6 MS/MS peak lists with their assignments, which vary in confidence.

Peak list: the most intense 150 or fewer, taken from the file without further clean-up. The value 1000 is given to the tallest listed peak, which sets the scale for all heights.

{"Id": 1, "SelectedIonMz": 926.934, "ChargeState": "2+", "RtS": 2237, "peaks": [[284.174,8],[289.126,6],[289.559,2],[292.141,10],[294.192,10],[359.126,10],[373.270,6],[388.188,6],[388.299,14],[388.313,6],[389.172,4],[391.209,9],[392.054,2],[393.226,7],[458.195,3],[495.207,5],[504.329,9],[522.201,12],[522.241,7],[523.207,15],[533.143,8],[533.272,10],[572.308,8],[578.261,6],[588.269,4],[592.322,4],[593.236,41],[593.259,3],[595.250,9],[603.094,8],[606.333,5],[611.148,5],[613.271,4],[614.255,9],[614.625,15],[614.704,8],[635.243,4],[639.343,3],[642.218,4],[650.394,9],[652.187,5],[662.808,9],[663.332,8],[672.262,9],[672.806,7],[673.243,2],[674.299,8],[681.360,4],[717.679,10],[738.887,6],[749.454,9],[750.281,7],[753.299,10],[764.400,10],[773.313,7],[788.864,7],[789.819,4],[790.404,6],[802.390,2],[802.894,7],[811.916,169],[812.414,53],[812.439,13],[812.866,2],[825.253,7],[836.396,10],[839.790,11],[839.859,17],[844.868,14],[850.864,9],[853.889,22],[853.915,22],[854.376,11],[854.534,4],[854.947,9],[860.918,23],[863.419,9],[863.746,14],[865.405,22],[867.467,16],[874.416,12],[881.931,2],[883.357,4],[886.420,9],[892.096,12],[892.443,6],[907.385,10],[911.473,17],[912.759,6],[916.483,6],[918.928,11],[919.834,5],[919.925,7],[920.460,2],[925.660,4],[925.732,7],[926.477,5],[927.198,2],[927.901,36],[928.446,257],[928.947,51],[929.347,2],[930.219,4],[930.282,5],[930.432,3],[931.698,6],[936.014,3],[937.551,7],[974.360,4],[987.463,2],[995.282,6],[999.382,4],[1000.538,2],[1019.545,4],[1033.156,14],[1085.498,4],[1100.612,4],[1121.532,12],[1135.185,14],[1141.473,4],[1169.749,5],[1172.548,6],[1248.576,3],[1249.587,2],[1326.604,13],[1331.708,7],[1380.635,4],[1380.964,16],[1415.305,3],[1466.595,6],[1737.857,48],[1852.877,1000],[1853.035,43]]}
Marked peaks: no ion series assigned
Best candidate: no confident match
Observed mass: 1851.853 Da

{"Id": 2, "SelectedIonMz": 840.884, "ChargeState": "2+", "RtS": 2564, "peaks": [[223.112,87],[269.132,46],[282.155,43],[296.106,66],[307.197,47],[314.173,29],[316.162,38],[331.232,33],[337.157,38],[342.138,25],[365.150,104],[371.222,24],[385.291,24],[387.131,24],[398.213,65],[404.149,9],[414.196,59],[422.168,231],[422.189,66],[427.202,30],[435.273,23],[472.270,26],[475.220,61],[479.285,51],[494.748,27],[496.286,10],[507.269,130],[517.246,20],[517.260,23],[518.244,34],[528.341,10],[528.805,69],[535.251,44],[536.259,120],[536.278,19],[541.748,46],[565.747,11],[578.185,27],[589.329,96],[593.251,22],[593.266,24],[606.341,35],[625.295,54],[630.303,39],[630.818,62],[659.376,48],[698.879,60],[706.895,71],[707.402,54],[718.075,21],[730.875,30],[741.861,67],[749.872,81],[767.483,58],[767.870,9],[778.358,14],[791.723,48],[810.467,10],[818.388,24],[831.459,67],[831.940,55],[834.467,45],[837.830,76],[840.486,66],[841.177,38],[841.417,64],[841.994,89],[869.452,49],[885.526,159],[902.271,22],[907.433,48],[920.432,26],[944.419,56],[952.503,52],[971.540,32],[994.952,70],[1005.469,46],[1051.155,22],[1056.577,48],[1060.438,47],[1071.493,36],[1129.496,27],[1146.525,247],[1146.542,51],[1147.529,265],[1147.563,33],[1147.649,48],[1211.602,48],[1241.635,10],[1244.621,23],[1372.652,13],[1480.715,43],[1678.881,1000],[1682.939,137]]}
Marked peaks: 593.251 [y4], 920.432 [y7], 1146.525 [y9], 630.303 [y10++], 365.150 [b3], 422.168 [b4], 535.251 [b5], 1129.496 [y9-NH3], 517.246 [b5-H2O], 1071.493 [b10-NH3], 337.157 [a3], 1147.529 [y9 13C]
Best candidate: NSYGLPEDLVEEC(cam)R
Estimated confidence: 0.50
Alternative assignments: other (prob. 0.50)
Observed mass: 1679.753 Da

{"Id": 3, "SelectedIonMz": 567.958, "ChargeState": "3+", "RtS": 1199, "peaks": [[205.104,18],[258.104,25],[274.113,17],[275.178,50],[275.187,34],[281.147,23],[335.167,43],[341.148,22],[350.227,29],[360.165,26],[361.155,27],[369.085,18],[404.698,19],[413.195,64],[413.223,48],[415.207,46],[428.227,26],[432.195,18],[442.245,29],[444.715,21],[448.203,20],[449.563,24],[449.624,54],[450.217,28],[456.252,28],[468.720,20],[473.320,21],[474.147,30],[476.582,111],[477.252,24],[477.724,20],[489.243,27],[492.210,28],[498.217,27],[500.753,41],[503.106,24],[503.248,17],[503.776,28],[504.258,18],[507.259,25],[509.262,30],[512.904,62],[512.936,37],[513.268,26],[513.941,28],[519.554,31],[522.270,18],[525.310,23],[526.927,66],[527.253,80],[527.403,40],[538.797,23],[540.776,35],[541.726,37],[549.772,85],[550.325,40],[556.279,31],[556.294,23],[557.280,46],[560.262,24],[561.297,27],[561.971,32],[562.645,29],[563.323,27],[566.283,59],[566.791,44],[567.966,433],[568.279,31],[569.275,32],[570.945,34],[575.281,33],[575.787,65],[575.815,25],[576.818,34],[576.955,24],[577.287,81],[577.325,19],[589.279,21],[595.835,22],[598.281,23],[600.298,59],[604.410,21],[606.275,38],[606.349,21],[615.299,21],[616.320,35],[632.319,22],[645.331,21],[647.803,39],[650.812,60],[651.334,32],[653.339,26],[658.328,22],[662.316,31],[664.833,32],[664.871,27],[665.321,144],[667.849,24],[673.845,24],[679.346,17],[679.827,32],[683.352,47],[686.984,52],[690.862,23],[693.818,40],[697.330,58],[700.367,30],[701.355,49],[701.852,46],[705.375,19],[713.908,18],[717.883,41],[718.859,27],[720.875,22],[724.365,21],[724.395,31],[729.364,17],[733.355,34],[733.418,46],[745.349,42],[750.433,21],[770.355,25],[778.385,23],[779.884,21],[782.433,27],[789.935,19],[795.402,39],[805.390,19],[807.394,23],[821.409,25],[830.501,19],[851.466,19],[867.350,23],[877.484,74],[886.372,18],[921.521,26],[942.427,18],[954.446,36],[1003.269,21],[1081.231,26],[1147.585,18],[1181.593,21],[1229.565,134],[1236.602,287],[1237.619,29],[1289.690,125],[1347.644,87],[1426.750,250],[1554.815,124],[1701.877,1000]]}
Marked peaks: no ion series assigned
Best candidate: not identified
Observed mass: 1700.852 Da

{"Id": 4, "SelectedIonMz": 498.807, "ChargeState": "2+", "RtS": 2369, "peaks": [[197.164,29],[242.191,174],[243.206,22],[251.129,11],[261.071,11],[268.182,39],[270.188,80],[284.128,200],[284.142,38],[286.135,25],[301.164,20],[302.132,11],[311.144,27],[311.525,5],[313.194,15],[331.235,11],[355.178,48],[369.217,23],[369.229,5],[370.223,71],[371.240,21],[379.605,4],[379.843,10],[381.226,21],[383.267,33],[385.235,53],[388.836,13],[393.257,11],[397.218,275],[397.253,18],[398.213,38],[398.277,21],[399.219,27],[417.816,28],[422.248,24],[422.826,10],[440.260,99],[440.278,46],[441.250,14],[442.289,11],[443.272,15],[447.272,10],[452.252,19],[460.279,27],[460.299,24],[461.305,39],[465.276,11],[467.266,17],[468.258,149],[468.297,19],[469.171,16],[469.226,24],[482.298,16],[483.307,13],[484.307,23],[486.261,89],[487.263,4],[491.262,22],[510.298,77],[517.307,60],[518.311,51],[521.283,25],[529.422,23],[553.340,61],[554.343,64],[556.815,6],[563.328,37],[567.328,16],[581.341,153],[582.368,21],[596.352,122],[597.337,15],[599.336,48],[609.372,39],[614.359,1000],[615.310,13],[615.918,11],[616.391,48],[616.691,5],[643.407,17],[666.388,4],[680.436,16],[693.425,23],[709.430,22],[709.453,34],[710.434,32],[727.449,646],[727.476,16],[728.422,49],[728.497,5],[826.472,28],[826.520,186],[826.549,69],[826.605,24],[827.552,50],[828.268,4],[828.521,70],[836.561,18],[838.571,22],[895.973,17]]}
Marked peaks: 517.307 [y3], 614.359 [y4], 727.449 [y5], 826.520 [y6], 270.188 [b3], 383.267 [b4], 596.352 [y4-H2O], 597.337 [y4-NH3], 242.191 [a3], 284.142 [int PW]
Best candidate: GLVLPWRR
Estimated confidence: 0.40
Alternative assignments: other (prob. 0.60)
Observed mass: 995.599 Da

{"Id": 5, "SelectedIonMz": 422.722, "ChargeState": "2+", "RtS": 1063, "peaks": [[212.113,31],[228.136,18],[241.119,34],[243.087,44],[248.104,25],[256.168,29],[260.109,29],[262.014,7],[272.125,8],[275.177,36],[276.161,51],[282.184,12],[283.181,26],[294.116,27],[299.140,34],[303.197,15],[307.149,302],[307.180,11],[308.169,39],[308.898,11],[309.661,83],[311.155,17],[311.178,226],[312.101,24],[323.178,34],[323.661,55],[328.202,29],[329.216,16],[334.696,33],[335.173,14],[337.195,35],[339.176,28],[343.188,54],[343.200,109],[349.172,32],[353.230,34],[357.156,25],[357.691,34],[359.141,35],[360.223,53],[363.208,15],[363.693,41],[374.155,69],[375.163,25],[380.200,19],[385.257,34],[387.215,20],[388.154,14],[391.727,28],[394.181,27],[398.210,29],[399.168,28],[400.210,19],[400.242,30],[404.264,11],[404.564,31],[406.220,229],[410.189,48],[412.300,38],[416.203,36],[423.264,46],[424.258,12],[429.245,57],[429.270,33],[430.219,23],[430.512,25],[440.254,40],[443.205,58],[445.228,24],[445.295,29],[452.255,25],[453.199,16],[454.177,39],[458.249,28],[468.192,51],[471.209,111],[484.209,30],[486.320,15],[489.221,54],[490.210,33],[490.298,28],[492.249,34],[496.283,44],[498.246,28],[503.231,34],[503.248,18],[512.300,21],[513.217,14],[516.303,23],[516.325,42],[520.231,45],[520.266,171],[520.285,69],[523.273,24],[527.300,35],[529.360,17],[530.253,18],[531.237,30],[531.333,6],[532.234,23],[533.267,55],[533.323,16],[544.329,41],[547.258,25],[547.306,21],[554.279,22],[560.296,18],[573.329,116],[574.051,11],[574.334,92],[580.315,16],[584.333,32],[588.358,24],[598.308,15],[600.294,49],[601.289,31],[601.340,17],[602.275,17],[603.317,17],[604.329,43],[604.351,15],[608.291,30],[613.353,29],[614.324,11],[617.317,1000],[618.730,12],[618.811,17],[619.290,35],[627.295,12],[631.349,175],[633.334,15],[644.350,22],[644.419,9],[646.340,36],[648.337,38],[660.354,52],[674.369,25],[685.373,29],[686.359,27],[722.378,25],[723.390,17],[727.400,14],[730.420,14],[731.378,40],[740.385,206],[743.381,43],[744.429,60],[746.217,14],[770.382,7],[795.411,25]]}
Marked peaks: no ion series assigned
Best candidate: not identified
Observed mass: 843.429 Da

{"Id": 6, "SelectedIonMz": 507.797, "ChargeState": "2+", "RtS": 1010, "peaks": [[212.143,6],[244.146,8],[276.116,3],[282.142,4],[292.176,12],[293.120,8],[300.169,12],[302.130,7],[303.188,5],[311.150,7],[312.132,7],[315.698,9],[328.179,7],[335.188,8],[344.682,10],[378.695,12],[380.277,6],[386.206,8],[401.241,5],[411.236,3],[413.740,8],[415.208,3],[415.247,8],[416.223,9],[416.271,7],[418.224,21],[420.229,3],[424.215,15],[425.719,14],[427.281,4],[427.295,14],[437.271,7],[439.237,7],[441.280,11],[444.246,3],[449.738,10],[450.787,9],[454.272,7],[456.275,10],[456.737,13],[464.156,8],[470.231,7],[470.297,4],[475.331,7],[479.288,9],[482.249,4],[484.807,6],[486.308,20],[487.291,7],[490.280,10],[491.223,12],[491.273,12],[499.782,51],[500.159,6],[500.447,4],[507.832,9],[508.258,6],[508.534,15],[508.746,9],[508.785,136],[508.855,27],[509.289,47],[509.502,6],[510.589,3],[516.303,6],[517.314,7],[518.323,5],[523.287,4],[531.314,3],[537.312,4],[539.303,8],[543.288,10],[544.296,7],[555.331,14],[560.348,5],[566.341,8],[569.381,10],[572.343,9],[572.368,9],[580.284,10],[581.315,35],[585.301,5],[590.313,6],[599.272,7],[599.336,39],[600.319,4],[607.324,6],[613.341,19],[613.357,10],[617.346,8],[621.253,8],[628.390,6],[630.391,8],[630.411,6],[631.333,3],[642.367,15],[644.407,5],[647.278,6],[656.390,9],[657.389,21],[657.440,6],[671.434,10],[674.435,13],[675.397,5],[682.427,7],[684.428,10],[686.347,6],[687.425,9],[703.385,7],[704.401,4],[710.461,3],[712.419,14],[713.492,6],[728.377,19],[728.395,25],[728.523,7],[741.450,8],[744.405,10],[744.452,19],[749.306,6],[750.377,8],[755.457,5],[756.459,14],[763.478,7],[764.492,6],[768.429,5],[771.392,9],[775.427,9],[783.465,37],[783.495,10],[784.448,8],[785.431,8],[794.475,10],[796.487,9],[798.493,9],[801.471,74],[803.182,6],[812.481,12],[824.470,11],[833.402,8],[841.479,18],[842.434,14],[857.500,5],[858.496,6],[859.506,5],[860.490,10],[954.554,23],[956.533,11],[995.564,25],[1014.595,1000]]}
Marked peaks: 517.314 [y5], 630.391 [y6], 315.698 [y6++], 687.425 [y7], 801.471 [y9], 479.288 [y10++], 328.179 [b4], 599.336 [b7], 300.169 [b7++], 712.419 [b8], 613.357 [y6-NH3], 311.150 [b4-NH3], 581.315 [b7-H2O]
Best candidate: GRGGGLTLAGR
Estimated confidence: 0.40
Alternative assignments: other (prob. 0.60)
Observed mass: 1013.579 Da

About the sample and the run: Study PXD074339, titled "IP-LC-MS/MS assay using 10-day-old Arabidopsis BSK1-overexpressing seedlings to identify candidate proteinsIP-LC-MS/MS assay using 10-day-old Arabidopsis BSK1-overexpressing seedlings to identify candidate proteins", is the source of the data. The origin of the sample is Arabidopsis thaliana. The study seeks proteins that interact with the kinase BSK1 in Arabidopsis. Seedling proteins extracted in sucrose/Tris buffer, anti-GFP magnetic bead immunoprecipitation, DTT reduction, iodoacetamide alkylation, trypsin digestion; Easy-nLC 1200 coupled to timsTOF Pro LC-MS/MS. Sample conditions: material: seedlings; time: 10 days; extract: anti-GFP immunoprecipitation. Enzymatic digestion was performed using trypsin. Instrument: timsTOF Pro (fragmentation by CID).